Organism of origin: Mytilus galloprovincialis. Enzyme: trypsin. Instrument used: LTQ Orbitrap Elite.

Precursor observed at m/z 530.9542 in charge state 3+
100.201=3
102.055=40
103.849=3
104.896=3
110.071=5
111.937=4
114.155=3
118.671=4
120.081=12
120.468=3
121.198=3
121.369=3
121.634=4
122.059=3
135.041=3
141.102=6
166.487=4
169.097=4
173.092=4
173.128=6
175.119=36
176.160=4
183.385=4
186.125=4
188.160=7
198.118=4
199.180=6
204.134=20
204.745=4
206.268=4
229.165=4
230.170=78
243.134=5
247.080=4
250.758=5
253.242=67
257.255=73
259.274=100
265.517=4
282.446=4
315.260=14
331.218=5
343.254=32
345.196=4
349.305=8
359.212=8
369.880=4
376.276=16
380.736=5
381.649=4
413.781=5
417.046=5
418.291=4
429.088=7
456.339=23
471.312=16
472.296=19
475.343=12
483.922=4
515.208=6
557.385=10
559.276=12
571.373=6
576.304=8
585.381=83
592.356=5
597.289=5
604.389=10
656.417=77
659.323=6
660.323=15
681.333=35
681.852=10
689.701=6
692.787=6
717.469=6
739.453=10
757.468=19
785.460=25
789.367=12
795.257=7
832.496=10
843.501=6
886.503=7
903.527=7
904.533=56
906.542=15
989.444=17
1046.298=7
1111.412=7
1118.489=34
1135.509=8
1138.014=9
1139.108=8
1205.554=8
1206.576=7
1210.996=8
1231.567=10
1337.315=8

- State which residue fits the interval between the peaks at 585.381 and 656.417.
  Between the peaks lies a gap of 71.036, matching alanine (A), for which the residue mass is 71.037.

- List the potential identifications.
  1) (tmt)-LLEAEETNMRR (secure)

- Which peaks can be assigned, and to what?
  585.381 b3 | 230.170 cleaved tag | 656.417 b4 | 102.055 imm(E) | 175.119 y1 | 1118.489 y9-NH3 | 343.254 b1 | 785.460 b5 | 456.339 b2 | 757.468 a5 | 989.444 y8-NH3 | 660.323 y5-NH3 | 315.260 a1 | 559.276 y4-NH3 | 789.367 y6-NH3 | 1231.567 y10-NH3 | 557.385 a3 | 576.304 y4 | 1135.509 y9 | 331.218 y2

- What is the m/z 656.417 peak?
  m/z 656.417 represents b4, namely the first 4 residues (LLEA), charge 1+.